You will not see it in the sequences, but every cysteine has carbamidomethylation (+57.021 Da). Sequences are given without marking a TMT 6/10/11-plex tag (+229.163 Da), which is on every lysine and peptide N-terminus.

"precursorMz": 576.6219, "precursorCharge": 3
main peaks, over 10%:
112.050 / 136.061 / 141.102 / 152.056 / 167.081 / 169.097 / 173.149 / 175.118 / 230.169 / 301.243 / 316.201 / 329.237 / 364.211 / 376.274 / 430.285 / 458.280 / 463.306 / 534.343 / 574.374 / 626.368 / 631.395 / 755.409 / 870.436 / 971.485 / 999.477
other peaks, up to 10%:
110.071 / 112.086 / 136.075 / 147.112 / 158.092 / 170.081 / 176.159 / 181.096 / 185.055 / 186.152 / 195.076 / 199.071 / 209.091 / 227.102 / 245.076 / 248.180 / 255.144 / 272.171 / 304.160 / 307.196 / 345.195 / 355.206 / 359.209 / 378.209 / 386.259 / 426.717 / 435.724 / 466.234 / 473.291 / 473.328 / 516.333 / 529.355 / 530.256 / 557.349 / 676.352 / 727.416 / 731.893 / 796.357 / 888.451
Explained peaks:
mz,ion
376.274,y1 +K
463.306,y2 +S
534.343,y3 +A
631.395,y4 +P
316.201,y4^2
329.237,b1 +V
458.280,b2 +E
557.349,b3 +V
516.333,y3-H2O
307.196,y4-H2O^2
626.368,b4-H3PO4
755.409,b5-H3PO4
870.436,b6-H3PO4
999.477,b7-H3PO4
301.243,a1
430.285,a2
529.355,a3
141.102,PA-CO internal
169.097,PA internal
209.091,EP-H2O internal
227.102,EP internal
245.076,ED internal
230.169,tag ion
Likeliest peptide: VEVS[+79.9663]EDEPASK
Match confidence: very high
Lower-ranked matches: none
Molecular formula: C65[13C]8H121N14[15N]2O29P
Monoisotopic mass: 1726.8432 Da
Precursor error: +0.4 ppm
Cleavages seen: 7 of 10
Protein: Surfeit locus protein 6 (SURF6, O75683)
Species: Homo sapiens
Observed mass: 1726.844 Da
Stretches of unproven order: S4-E7

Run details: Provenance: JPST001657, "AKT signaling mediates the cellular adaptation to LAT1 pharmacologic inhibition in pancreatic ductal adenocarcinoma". Sample species: Homo sapiens. The study asks how pancreatic cancer cells adapt to pharmacologic inhibition of the amino acid transporter LAT1. MIA PaCa-2 cells were treated with the LAT1 inhibitor JPH203, and a second experiment combined it with the AKT inhibitor MK-2206. Each experiment is one TMT-multiplexed set: the phosphoproteomics set was enriched by IMAC and run as several fractions, and the combination set was run as two runs. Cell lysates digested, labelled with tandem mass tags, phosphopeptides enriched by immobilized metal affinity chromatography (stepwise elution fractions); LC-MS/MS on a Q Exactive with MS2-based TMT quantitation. Digestion enzyme: trypsin. Acquired on Q Exactive.